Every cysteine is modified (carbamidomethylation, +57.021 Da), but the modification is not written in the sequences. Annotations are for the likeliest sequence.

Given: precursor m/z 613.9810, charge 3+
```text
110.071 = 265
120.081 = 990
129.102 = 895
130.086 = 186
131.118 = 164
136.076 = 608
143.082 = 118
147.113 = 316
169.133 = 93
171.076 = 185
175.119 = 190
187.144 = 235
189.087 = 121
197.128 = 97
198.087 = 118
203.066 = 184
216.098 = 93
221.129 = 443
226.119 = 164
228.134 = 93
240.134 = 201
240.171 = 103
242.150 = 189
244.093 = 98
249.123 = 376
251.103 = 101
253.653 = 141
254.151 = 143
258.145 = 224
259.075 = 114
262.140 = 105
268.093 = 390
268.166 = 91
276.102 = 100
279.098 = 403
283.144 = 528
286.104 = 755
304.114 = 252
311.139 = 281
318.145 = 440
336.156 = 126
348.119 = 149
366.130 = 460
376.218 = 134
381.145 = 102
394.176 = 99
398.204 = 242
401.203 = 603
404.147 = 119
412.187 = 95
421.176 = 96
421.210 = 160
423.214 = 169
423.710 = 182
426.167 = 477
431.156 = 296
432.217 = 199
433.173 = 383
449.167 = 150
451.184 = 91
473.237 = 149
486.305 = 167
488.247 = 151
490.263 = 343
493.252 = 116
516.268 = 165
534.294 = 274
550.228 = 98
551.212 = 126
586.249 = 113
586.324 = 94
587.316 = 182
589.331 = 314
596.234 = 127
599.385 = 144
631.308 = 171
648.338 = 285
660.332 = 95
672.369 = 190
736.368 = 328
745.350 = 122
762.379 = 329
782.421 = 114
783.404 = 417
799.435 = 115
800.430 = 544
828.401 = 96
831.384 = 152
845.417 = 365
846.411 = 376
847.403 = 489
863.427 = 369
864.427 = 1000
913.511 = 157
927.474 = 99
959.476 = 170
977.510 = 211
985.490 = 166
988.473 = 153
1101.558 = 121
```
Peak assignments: y7 at 864.427, y1-H2O at 129.102, imm. Y at 136.076, y7-CH4SO at 800.430, b7-H2O iso1 at 846.411, b7 at 863.427, b7-H2O at 845.417, y4 at 490.263, b6 at 762.379, y6 at 736.368, y1 at 147.113, y5 at 589.331, b5 at 648.338, b4 at 534.294, b2 at 258.145, y8 at 977.510, b2-H2O at 240.134, b7++ at 432.217, y6-CH4SO at 672.369, y1-NH3 at 130.086, b7-H2O++ iso1 at 423.710, b5-NH3 at 631.308, b8-NH3 at 959.476, b7-H2O++ at 423.214, b3 at 421.210, y8-CH4SO at 913.511, int. IQM[+15.9949]V at 488.247, y4-NH3 at 473.237, y3 at 376.218, b6-NH3 at 745.350
Sequences that fit:
  KEYINNTIQM[+15.9949]VNTQK (confident)
Elemental formula: C78H130N22O27S; Calculated mass: 1838.9196 Da; Precursor mass error: +0.8 ppm; Backbone bonds with an ion: 12 of 14; Order not fixed by the main ion series: K1-E2, T13-Q14

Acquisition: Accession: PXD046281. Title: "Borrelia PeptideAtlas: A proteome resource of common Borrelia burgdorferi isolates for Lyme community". Sample: Borreliella burgdorferi. Experimental condition: run type: fraction series; strain: B31-5A4; extract: total proteome, high pH reversed-phase fractionation; fraction: fraction 5.